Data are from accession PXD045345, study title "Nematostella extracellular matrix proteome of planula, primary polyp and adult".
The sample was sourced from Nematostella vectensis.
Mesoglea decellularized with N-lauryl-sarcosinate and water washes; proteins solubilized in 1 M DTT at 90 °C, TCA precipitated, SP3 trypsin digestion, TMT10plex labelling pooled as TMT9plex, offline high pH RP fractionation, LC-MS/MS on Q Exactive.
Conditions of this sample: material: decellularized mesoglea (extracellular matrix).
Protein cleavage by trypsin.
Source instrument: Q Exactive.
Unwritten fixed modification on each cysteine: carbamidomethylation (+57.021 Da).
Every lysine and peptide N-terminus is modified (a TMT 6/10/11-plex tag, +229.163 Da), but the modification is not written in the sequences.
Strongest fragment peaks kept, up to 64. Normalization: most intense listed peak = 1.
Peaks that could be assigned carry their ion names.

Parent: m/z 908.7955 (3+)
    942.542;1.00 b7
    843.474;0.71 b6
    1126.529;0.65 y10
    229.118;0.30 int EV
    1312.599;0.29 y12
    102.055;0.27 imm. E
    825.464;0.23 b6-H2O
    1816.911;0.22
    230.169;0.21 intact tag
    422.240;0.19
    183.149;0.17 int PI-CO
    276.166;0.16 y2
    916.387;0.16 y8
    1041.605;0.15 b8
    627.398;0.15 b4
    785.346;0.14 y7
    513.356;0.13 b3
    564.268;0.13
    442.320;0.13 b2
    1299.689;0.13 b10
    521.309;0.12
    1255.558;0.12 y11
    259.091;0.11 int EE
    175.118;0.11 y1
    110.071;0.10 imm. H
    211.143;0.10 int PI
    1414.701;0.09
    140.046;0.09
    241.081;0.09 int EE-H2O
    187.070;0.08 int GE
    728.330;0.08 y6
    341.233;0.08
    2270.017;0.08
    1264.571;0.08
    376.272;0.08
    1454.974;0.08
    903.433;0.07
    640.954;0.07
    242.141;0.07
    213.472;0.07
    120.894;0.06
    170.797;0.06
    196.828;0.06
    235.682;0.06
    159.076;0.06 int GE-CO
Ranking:
1) VLANSEVVEELGEPIMGHGEETR - 0.99
Modifications: only the fixed ones
Calculated monoisotopic mass: 2723.3639 Da
Mass error: +0.3 ppm
Cleavages seen: 15 of 22
Observed mass: 2723.365 Da